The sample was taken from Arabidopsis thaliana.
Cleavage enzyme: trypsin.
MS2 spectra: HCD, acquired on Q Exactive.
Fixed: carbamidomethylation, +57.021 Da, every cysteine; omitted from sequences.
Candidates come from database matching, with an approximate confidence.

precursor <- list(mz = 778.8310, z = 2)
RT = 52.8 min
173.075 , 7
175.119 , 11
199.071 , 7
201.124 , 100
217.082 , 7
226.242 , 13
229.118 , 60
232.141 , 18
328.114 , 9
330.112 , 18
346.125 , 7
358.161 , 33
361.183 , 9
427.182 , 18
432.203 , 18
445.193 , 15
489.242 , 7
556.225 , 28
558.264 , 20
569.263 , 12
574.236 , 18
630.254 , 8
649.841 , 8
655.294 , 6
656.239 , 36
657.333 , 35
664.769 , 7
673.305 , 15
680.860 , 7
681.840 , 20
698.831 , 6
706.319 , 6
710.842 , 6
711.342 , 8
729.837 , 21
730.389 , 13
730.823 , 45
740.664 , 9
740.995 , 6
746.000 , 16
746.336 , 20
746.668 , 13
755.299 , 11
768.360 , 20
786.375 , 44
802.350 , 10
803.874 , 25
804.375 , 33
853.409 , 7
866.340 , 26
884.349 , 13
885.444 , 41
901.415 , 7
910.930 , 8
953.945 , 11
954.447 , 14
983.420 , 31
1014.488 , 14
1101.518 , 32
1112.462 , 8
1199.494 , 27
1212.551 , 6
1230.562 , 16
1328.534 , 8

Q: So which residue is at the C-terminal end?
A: Arginine, written R.

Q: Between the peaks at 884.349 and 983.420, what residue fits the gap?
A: The residue mass of valine (V) is 99.068, which matches the gap of 99.071.

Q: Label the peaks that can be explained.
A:
ion	m/z
a2	201.124
b2	229.118
y7-H3PO4	786.375
y8-H3PO4	885.444
y5	656.239
y6-H3PO4	657.333
b3	358.161
y10-H3PO4	1101.518
y8	983.420
b5-H2O	556.225
y10	1199.494
y7-H2O	866.340
parent-H3PO4^2+	729.837
y5-H3PO4	558.264
y2	232.141
b4-H2O	427.182
b5	574.236
y11-H3PO4	1230.562
b4	445.193
b6	673.305
y9-H3PO4	1014.488
y7	884.349
y1	175.119
b7	802.350
y3	361.183
int(ESE-H2O)	328.114
y9	1112.462
y11	1328.534
int(ESE)	346.125
int(ES)	217.082
b8	901.415
y11^2+	664.769
y4	489.242
int(ES-H2O)	199.071
b6-H2O	655.294

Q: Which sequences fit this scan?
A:
* DIESEVEVS[+79.9663]QEGR [0.99]